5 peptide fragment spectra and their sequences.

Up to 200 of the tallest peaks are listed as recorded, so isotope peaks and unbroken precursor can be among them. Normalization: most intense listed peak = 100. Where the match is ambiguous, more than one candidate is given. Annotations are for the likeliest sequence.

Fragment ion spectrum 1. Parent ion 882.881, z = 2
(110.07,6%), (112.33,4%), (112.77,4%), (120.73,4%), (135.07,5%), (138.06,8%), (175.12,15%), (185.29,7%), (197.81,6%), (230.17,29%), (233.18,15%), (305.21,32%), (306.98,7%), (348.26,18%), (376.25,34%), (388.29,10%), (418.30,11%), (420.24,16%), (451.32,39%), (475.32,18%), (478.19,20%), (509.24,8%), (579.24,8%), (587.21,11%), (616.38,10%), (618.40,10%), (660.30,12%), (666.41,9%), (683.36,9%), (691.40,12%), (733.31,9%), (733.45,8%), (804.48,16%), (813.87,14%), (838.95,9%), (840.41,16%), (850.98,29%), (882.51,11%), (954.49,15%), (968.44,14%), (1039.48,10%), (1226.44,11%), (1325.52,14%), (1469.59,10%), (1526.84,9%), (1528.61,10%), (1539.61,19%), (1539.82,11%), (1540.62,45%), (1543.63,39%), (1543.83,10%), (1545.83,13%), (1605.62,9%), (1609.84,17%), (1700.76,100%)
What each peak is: 175.12: y1+ +R, 478.19: y4+ +GPC[+45.9877], 579.24: y5+ +T, 376.25: b1+ +[+304.2071]-A, 475.32: b2+ +V, 968.44: b6+, 1039.48: b7+ +A, 733.31: y7-CH4SO+, 1226.44: y11-CH4SO+, 1325.52: y12-CH4SO+, 348.26: a1+, 305.21: intact tag
Candidate peptides: {"[+304.2071]-AVC[+45.9877]SQEAM[+15.9949]TGPC[+45.9877]R": "good, 90%"}

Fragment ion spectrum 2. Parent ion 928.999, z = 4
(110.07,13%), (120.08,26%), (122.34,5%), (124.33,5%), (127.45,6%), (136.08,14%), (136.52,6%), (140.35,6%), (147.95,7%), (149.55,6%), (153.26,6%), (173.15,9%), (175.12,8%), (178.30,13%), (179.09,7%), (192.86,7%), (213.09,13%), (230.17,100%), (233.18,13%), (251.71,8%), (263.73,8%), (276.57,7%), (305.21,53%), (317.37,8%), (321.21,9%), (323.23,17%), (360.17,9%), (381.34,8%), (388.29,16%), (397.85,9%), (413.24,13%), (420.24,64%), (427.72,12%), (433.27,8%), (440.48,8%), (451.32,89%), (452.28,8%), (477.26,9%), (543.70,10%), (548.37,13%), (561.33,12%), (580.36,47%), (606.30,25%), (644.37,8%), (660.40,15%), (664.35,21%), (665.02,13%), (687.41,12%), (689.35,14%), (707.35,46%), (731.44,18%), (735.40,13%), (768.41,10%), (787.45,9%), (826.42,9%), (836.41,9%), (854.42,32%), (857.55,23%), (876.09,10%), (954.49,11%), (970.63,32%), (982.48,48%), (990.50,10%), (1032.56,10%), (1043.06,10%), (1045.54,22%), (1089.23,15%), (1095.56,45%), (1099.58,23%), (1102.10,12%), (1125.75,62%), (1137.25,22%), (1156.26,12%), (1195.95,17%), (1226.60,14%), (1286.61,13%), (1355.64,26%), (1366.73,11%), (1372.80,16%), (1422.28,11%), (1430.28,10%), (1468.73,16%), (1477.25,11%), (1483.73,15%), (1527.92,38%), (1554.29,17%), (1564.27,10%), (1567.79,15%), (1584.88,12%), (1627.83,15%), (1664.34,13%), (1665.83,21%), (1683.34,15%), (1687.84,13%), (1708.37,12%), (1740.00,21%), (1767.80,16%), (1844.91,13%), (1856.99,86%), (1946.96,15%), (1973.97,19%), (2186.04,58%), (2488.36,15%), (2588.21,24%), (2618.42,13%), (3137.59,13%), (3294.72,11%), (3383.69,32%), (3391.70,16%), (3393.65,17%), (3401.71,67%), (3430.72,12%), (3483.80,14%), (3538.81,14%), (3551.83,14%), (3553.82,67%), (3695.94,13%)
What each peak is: 451.32: y1+ +K(+304.21), 580.36: y2+ +E, 1125.75: y4+ +IK(+304.21), 1527.92: y8+, 1740.00: y10+ +PD, 2618.42: y17+, 1430.28: y19++ +QL, 420.24: b1+ +(+304.21)-D, 477.26: b2+ +G, 606.30: b3+ +E, 707.35: b4+ +T, 854.42: b5+ +F, 982.48: b6+ +Q, 1095.56: b7+ +L, 1226.60: b8+ +M, 1355.64: b9+ +E, 1468.73: b10+ +L, 1844.91: b13+ +YGR, 1973.97: b14+ +E, 2186.04: b16+ +PD, 2588.21: b20+, 689.35: b4-H2O+, 836.41: b5-H2O+, 826.42: a5+, 954.49: a6+, 1856.99: precursor++, 120.08: imm(F), 136.08: imm(Y), 305.21: intact tag
Candidate peptides: {"(+304.21)-DGETFQLMELYGREPDLSSDIK(+304.21)EK(+304.21)": "firm, 99%"}
Formula: C145[13C]21H265N33[15N]6O53S
Source protein: Major urinary protein 20 (Mup20, Q5FW60)
Position in protein: 129-152
Species: Mus musculus

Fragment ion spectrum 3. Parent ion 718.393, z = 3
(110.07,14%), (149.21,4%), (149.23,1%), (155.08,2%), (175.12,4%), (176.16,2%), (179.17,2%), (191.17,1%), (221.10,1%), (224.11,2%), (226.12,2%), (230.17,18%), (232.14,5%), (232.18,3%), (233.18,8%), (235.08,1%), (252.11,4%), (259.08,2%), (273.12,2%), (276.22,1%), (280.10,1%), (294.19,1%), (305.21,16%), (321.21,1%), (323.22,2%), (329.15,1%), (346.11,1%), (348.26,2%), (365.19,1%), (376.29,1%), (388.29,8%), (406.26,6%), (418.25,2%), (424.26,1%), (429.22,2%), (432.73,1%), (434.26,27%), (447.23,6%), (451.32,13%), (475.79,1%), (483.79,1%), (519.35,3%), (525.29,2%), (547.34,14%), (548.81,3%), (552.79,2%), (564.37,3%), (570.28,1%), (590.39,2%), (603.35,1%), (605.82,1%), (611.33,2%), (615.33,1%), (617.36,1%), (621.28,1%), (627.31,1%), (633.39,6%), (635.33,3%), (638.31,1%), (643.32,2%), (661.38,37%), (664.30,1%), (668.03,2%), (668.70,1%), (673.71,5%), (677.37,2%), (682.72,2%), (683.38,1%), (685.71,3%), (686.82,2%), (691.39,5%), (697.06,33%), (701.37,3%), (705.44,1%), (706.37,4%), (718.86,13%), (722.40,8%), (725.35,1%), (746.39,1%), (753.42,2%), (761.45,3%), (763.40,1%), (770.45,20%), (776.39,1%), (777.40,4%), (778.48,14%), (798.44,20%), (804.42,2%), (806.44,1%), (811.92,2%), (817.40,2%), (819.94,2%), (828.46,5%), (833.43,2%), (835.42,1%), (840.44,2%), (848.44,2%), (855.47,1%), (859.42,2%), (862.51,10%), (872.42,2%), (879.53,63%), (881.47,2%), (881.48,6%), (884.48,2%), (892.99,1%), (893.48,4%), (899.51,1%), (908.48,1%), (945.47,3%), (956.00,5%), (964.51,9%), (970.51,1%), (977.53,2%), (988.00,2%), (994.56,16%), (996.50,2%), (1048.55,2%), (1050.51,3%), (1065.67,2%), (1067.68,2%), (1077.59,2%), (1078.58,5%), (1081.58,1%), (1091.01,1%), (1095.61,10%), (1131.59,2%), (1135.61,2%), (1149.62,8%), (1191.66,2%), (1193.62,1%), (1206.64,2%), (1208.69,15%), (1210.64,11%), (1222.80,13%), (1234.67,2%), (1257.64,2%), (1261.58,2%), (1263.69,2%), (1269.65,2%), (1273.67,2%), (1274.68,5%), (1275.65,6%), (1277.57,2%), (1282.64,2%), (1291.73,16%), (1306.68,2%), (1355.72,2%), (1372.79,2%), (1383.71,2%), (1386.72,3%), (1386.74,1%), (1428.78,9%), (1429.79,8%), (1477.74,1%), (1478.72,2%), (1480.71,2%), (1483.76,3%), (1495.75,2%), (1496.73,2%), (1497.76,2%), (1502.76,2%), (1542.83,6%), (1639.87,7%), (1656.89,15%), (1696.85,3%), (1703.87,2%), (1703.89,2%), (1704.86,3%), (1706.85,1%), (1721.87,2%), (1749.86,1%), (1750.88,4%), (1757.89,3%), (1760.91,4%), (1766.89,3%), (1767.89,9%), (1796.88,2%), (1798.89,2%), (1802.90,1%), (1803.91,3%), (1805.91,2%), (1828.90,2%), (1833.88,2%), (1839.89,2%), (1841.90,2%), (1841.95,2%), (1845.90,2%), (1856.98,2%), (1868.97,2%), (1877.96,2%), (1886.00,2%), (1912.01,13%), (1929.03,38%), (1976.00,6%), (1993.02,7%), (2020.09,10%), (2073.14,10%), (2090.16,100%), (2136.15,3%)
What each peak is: 451.32: y1+ +K(+304.21), 778.48: y4+ +GNR, 879.53: y5+ +T, 994.56: y6+ +D, 1095.61: y7+ +T, 1208.69: y8+ +L, 1355.72: y9+ +M(+15.99), 434.26: b1+ +(+304.21)-E, 547.34: b2+ +L, 661.38: b3+ +N, 798.44: b4+ +H, 945.47: b5+ +M(+15.99), 590.39: y2-NH3+, 761.45: y4-NH3+, 862.51: y5-NH3+, 977.53: y6-NH3+, 1077.59: y7-H2O+, 1078.58: y7-NH3+, 1191.66: y8-NH3+, 1291.73: y9-CH4SO+, 1428.78: y10-CH4SO+, 1542.83: y11-CH4SO+, 881.48: b5-CH4SO+, 1210.64: b8-CH4SO+, 406.26: a1+, 519.35: a2+, 633.39: a3+, 770.45: a4+, 697.06: precursor-CH4SO+++, 273.12: int TGN, 365.19: int LNH, 429.22: int TGNR, 110.07: imm(H), 305.21: intact tag, 1429.79: y10-CH4SO+ M+1
Candidate peptides: {"(+304.21)-ELNHM(+15.99)LTDTGNRK(+304.21)": "firm, 99%"}
Formula: C78[13C]14H155N23[15N]4O29S
Source protein: Protein S100-A16 (S100a16, Q9D708)
Position in protein: 45-57
Species: Mus musculus

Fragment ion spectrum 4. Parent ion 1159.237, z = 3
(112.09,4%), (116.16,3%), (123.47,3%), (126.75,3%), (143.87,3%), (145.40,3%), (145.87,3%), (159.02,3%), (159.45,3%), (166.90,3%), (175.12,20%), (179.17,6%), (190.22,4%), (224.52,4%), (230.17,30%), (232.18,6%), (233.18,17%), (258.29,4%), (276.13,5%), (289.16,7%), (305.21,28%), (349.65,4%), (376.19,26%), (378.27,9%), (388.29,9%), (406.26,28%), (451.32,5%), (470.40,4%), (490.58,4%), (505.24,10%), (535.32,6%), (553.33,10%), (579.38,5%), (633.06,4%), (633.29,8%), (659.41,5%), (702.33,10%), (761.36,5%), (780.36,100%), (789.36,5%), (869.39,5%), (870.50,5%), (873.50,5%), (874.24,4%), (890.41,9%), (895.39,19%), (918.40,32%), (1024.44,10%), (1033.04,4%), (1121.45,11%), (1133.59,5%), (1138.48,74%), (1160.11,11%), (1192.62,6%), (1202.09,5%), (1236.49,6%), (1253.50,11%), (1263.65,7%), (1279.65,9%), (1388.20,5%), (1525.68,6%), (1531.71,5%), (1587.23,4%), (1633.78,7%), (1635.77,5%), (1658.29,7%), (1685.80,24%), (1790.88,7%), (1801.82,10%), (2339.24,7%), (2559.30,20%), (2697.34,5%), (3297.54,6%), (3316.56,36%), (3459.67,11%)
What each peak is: 175.12: y1+ +R, 289.16: y2+ +N, 376.19: y3+ +S, 505.24: y4+ +E, 633.29: y5+ +Q, 780.36: y6+ +F, 895.39: y7+ +D, 1024.44: y8+ +E, 1138.48: y9+ +N, 1253.50: y10+ +D, 1685.80: y11+ +K[+304.2071], 1279.65: y16++, 406.26: b1+ +[+304.2071]-T, 553.33: b2+ +F, 702.33: b3+ +C[+45.9877], 789.36: b4+ +S, 918.40: b5+ +E, 1790.88: b10+, 1121.45: y9-NH3+, 535.32: b2-H2O+, 378.27: a1+, 761.36: a4+, 890.41: a5+, 276.13: int FQ, 659.41: int PEK[+304.2071], 873.50: int PEK[+304.2071]VD, 112.09: imm(R-NH3), 305.21: intact tag
Candidate peptides: {"[+304.2071]-TFC[+45.9877]SEPEK[+304.2071]VDK[+304.2071]DNEDFQESNR": "good, 90%"}
Source protein: Ceruloplasmin (Cp, Q61147)
Position in protein: 237-257
Species: Mus musculus

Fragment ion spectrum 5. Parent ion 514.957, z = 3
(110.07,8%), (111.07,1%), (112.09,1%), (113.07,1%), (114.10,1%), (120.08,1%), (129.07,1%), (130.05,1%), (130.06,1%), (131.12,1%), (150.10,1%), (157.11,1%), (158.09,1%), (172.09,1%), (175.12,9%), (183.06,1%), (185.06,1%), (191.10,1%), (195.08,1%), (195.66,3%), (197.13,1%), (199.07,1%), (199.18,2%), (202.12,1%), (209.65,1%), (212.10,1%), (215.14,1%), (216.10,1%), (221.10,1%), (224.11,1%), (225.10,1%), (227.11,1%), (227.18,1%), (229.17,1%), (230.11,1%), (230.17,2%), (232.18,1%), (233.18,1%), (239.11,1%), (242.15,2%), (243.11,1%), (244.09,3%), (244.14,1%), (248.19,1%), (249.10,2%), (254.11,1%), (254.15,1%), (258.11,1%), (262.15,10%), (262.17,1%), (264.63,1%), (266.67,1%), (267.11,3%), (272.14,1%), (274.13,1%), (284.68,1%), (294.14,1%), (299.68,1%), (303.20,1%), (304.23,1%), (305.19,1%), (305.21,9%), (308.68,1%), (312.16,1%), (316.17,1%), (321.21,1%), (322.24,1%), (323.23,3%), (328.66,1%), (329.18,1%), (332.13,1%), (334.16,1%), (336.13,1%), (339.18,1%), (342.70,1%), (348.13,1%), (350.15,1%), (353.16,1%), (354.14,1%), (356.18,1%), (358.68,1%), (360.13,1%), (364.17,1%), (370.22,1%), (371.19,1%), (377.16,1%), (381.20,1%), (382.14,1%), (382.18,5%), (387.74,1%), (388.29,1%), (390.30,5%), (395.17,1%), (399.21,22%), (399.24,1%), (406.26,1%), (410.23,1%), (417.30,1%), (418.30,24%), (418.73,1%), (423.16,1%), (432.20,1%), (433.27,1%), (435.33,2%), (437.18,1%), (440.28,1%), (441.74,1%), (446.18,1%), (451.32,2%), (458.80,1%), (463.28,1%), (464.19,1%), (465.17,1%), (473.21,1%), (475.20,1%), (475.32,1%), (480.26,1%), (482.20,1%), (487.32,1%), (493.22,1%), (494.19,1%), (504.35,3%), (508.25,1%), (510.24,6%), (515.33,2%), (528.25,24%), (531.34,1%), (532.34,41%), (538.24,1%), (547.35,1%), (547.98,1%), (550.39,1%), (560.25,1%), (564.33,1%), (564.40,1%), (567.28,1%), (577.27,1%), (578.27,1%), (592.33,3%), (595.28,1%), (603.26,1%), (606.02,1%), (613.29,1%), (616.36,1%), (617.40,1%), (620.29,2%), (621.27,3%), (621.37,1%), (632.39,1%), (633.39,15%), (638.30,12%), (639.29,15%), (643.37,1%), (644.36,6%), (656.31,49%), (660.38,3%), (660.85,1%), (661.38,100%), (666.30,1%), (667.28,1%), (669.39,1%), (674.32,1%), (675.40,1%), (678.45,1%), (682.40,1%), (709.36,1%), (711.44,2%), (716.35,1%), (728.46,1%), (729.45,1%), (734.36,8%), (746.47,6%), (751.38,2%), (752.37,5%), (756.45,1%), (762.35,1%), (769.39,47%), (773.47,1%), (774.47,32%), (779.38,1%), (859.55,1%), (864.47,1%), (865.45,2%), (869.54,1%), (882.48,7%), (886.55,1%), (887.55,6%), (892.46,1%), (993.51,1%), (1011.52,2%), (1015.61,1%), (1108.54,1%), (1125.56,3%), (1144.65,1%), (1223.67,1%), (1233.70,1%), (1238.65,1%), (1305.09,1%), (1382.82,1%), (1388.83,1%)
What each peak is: 175.12: y1+ +R, 262.15: y2+ +S, 399.21: y3+ +H, 528.25: y4+ +E, 264.63: y4++, 656.31: y5+ +Q, 328.66: y5++, 769.39: y6+ +L, 882.48: y7+ +L, 441.74: y7++, 1011.52: y8+ +E, 1125.56: y9+ +N, 418.30: b1+ +(+304.21)-L, 532.34: b2+ +N, 661.38: b3+ +E, 774.47: b4+ +L, 887.55: b5+ +L, 1015.61: b6+ +Q, 1144.65: b7+ +E, 157.11: y1-H2O+, 158.09: y1-NH3+, 244.14: y2-H2O+, 381.20: y3-H2O+, 382.18: y3-NH3+, 191.10: y3-H2O++, 510.24: y4-H2O+, 638.30: y5-H2O+, 639.29: y5-NH3+, 751.38: y6-H2O+, 752.37: y6-NH3+, 864.47: y7-H2O+, 865.45: y7-NH3+, 993.51: y8-H2O+, 1108.54: y9-NH3+, 643.37: b3-H2O+, 644.36: b3-NH3+, 756.45: b4-H2O+, 869.54: b5-H2O+, 390.30: a1+, 504.35: a2+, 633.39: a3+, 746.47: a4+, 859.55: a5+, 199.18: int LL-CO, 216.10: int NE-CO, 225.10: int HS, 227.18: int LL, 230.11: int QE-CO, 239.11: int EH-CO, 242.15: int LQ, 244.09: int NE, 249.10: int EH-H2O, 258.11: int QE, 267.11: int EH, 336.13: int EHS-H2O, 354.14: int EHS, 371.19: int LQE, 377.16: int QEH-H2O, 395.17: int QEH, 482.20: int QEHS, 508.25: int LQEH, 110.07: imm(H), 112.09: imm(R-NH3), 305.21: intact tag, 111.07: imm(H) M+1
Candidate peptides: {"(+304.21)-LNELLQEHSR": "firm, 99%"}
Formula: C60[13C]7H112N18[15N]2O21
Source protein: Solute carrier family 12 member 1 (Slc12a1, P55014)
Position in protein: 1035-1044
Species: Mus musculus

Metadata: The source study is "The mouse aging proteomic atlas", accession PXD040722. Sample source (organism): Mus musculus. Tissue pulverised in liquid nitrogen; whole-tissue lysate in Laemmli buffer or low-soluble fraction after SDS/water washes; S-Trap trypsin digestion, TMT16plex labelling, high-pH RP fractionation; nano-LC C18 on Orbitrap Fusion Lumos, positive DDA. Cleavage enzyme: trypsin. What were the spectra measured on? Orbitrap Fusion Lumos.